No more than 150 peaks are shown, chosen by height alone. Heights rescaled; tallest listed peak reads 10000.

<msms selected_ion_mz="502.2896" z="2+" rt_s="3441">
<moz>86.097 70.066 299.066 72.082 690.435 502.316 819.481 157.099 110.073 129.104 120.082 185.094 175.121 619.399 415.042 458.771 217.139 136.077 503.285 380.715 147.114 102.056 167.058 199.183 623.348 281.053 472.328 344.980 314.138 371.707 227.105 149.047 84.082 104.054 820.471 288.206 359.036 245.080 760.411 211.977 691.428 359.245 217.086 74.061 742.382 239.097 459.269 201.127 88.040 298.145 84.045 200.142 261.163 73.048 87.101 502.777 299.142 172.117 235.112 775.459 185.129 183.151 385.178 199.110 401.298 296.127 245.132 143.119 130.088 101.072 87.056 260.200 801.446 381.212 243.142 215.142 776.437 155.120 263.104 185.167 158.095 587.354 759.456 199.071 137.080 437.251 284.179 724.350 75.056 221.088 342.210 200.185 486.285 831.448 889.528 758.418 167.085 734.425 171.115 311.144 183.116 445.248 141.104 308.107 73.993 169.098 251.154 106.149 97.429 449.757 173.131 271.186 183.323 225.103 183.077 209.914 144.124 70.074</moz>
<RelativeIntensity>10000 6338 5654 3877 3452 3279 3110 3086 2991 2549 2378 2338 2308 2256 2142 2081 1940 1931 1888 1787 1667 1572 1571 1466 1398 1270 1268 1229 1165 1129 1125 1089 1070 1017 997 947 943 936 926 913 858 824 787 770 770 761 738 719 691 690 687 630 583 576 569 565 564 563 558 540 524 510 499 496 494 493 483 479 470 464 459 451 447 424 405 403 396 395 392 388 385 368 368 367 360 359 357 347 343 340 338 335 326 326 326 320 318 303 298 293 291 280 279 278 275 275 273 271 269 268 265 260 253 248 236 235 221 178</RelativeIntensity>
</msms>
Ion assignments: 175.121 y1, 288.206 y2, 359.245 y3, 472.328 y4, 619.399 y5, 690.435 y6, 819.481 y7, 458.771 y8++, 185.094 b2, 314.138 b3, 385.178 b4, 158.095 y1-NH3, 167.085 b2-H2O, 296.127 b3-H2O, 157.099 a2, 298.145 int. PEA, 70.066 imm P, 84.045 imm E-H2O, 86.097 imm L/I, 102.056 imm E, 120.082 imm F, 87.101 imm L/I isotope, 459.269 y8++ isotope
Matches: {"SPEAFLALR": "confident, 99%"}
Modifications: none; Mass error: +14.7 ppm; Matched intensity: 39%; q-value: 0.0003; Protein: DNA-dependent protein kinase catalytic subunit (PRKDC, P78527); Peptide ends: one end was not made by the enzyme

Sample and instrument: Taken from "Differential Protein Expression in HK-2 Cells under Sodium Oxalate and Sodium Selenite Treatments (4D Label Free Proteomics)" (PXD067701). Organism(s): Homo sapiens. Proteins were cut into peptides with trypsin. Acquired on Q Exactive with HCD.